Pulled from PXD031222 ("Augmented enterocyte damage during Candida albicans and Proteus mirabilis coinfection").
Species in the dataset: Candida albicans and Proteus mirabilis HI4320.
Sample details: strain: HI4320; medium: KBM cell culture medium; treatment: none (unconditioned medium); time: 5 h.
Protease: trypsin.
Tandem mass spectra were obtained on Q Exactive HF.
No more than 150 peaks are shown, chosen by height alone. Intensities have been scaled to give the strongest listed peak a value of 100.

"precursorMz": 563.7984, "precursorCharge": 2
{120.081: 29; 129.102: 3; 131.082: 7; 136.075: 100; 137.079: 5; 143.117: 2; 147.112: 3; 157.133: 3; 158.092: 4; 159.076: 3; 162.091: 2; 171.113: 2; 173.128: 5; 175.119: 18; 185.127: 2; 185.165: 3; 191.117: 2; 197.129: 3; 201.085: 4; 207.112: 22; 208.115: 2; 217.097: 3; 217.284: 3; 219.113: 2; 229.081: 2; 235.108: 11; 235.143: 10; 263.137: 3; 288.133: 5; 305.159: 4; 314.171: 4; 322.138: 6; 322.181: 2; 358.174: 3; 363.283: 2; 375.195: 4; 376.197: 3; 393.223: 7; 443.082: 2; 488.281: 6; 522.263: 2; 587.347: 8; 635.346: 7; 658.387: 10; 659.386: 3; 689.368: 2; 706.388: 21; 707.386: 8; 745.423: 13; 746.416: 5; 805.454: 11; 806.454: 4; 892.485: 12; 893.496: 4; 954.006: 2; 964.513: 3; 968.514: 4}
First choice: SAYVALEAFR [0.99]
Mods: none | Elemental formula: C52H79N13O15 | Calculated mass: 1125.5819 Da | Precursor mass error: +0.3 ppm | Matched intensity: 66% | Bonds covered: 8 of 9 | Protein: Dimethyl sulfoxide reductase chain A (dmsA, B4EZ02)
Annotated peaks: 175.119 -> y1, 322.181 -> y2, 393.223 -> y3, 522.263 -> y4, 635.346 -> y5, 706.388 -> y6, 805.454 -> y7, 968.514 -> y8, 159.076 -> b2, 322.138 -> b3, 158.092 -> y1-NH3, 305.159 -> y2-NH3, 689.368 -> y6-NH3, 131.082 -> a2, 143.117 -> int. VA-CO, 157.133 -> int. AL-CO, 171.113 -> int. VA, 185.127 -> int. AL, 191.117 -> int. AF-CO, 201.085 -> int. EA, 219.113 -> int. AF, 235.143 -> int. YV-CO, 263.137 -> int. YV, 314.171 -> int. ALE, 120.081 -> immonium F, 136.075 -> immonium Y, 137.079 -> immonium Y isotope, 707.386 -> y6 isotope, 806.454 -> y7 isotope
Probable co-eluting peptide: YAFSAVLAER, charge 2, m/z 563.80; its peaks: 235.108 -> b2, 375.195 -> y3, 488.281 -> y4, 587.347 -> y5, 658.387 -> y6, 892.485 -> y8